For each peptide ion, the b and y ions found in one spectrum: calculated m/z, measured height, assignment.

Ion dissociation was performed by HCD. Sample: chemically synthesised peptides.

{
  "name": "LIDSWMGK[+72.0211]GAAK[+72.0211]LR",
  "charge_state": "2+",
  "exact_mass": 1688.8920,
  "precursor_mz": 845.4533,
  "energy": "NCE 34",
  "mzs": [1576.8152, 1463.7311, 1348.7042, 1261.6721, 1075.5929, 944.5524, 887.5309, 687.4148, 630.3933, 615.3137, 559.3562, 488.3191, 444.2691, 429.2344, 342.2024, 288.2030, 227.1754, 175.1190],
  "intensities": [1, 36, 18, 22, 75, 100, 17, 55, 8, 3, 12, 10, 1, 8, 14, 7, 17, 18],
  "ann": ["y13", "y12", "y11", "y10", "y9", "y8", "y7", "y6", "y5", "b5", "y4", "y3", "y7^2", "b4", "b3", "y2", "b2", "y1"]
}

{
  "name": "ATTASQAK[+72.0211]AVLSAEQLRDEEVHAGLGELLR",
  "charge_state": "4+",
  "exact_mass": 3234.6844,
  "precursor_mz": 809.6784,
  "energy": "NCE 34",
  "mzs": [1338.7194, 1322.7063, 1303.2008, 1203.1428, 1167.6243, 1118.0901, 1061.5480, 1018.0320, 983.5035, 982.5134, 965.5527, 902.4578, 892.8154, 869.1363, 828.4938, 802.4310, 797.4208, 778.7519, 765.3939, 757.4567, 745.7291, 700.4352, 587.3511, 532.8142, 483.2800, 345.1768, 288.2030, 274.1397, 175.1190, 173.0921],
  "intensities": [22, 7, 18, 77, 57, 100, 67, 13, 10, 11, 14, 11, 12, 24, 41, 26, 8, 9, 14, 31, 15, 7, 11, 8, 18, 9, 4, 9, 55, 25],
  "ann": ["y24^2", "y12", "y23^2", "y22^2", "y21^2", "y20^2", "y19^2", "y18^2", "b28^3", "y17^2", "y9", "b9", "y24^3", "y23^3", "y8", "y22^3", "y14^2", "y21^3", "b15^2", "y7", "y20^3", "y6", "y5", "y10^2", "y9^2", "b4", "y2", "b3", "y1", "b2"]
}

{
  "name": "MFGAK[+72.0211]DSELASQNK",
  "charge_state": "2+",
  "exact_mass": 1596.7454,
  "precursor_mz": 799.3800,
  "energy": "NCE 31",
  "mzs": [1337.6042, 1319.6438, 1262.6223, 1191.5852, 1051.4764, 991.4691, 876.4421, 789.4101, 733.8597, 669.3057, 660.3675, 660.3255, 607.2908, 605.2764, 596.2962, 547.2834, 476.2463, 407.1747, 395.2087, 389.2143, 336.1376, 279.1162, 261.1557, 147.1128],
  "intensities": [7, 37, 19, 21, 6, 60, 30, 28, 9, 13, 47, 4, 9, 1, 27, 33, 100, 18, 9, 10, 89, 75, 39, 84],
  "ann": ["b12", "y12", "y11", "y10", "b9", "y9", "y8", "y7", "y13^2", "b12^2", "y6", "y12^2", "b5", "b11^2", "y10^2", "y5", "y4", "b4", "y7^2", "y3", "b3", "b2", "y2", "y1"]
}

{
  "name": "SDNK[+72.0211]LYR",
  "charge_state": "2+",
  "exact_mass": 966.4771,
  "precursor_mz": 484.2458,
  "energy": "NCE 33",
  "mzs": [880.4523, 765.4254, 651.3824, 517.2253, 451.2664, 383.2163, 338.1823, 326.1949, 317.1092, 203.0663, 175.1190],
  "intensities": [5, 23, 19, 5, 30, 3, 32, 1, 2, 8, 100],
  "ann": ["y6", "y5", "y4", "b4", "y3", "y5^2", "y2", "y4^2", "b3", "b2", "y1"]
}

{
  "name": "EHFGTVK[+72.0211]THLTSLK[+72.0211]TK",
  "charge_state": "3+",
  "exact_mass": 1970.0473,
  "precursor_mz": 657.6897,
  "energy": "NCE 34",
  "mzs": [1300.7471, 1100.6310, 999.5833, 972.4785, 871.4308, 862.5244, 852.9802, 779.4460, 750.9352, 749.4404, 700.4114, 671.3148, 650.8772, 648.3926, 561.3607, 555.2723, 550.8192, 500.2953, 448.2766, 414.1772, 267.1088, 248.1605, 147.1128],
  "intensities": [15, 37, 29, 5, 3, 31, 61, 48, 10, 44, 14, 2, 17, 12, 6, 2, 4, 10, 19, 28, 100, 26, 21],
  "ann": ["y10", "y9", "y8", "b8", "b7", "y7", "y14^2", "y13^2", "y12^2", "y6", "y11^2", "b6", "y10^2", "y5", "y4", "b9^2", "y9^2", "y8^2", "y3", "b3", "b2", "y2", "y1"]
}

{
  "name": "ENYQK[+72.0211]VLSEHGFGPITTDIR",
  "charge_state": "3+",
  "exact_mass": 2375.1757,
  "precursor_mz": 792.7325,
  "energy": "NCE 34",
  "mzs": [1542.7911, 1429.7070, 1342.6750, 1213.6324, 1076.5735, 1067.0524, 1019.5520, 985.5207, 921.4915, 872.4836, 821.4334, 815.4622, 771.8992, 715.3572, 671.8411, 607.3198, 605.3253, 504.2776, 407.1561, 288.2030, 244.0928, 175.1190],
  "intensities": [9, 11, 5, 19, 53, 6, 22, 4, 18, 37, 20, 16, 16, 7, 5, 17, 9, 3, 6, 100, 27, 38],
  "ann": ["y14", "y13", "y12", "y11", "y10", "y18^2", "y9", "y17^2", "y16^2", "y8", "y15^2", "y7", "y14^2", "y13^2", "y12^2", "y11^2", "y5", "y4", "b3", "y2", "b2", "y1"]
}

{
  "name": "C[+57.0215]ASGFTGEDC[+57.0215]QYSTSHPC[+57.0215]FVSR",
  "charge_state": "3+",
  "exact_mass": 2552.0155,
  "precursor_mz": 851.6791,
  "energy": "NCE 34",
  "mzs": [1468.6638, 1340.6052, 1177.5419, 1161.4812, 1090.5099, 989.4622, 965.3964, 902.4301, 765.3712, 508.2878, 376.1285, 361.2194, 319.1071, 262.1510, 232.0750, 175.1190],
  "intensities": [9, 16, 34, 6, 16, 22, 9, 14, 100, 12, 7, 9, 19, 10, 30, 40],
  "ann": ["y12", "y11", "y10", "y20^2", "y9", "y8", "y16^2", "y7", "y6", "y4", "b4", "y3", "b3", "y2", "b2", "y1"]
}

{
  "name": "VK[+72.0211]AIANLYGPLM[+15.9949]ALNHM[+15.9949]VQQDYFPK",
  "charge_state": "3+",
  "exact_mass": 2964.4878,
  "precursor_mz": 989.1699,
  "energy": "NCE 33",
  "mzs": [1606.7682, 1535.7311, 1422.6471, 1241.5983, 1206.6062, 1171.5452, 1149.0583, 1092.5162, 1085.0634, 1024.5098, 1010.9846, 982.4739, 925.4414, 797.3828, 782.4771, 669.3930, 669.3243, 555.3501, 554.2973, 484.3130, 391.2340, 371.2289, 300.1918, 244.1656, 147.1128],
  "intensities": [5, 4, 5, 6, 5, 4, 3, 8, 3, 9, 8, 6, 9, 6, 6, 6, 5, 5, 21, 13, 25, 98, 100, 90, 14],
  "ann": ["y13", "y12", "y11", "y21^2", "b21^2", "y9", "y19^2", "y18^2", "b19^2", "y8", "y17^2", "y16^2", "y7", "y6", "b7", "b6", "y5", "b5", "y4", "b4", "y3", "b3", "b2", "y2", "y1"]
}